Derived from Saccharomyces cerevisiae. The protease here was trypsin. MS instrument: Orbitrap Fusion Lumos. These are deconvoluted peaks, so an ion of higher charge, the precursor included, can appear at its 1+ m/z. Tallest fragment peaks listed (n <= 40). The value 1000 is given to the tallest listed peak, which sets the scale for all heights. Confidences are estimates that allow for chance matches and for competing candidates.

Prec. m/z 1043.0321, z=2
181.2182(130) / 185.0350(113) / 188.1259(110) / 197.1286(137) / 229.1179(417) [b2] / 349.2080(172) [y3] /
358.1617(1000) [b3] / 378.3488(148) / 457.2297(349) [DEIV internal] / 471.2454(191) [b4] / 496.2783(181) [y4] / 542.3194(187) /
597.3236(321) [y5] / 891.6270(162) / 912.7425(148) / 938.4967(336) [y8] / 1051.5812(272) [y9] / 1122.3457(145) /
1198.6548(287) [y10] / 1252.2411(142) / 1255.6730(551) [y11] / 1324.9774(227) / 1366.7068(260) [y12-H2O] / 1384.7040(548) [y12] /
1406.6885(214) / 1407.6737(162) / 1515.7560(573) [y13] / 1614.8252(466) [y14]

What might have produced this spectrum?
LDEIVMEGFLNNLTFTTK (99%)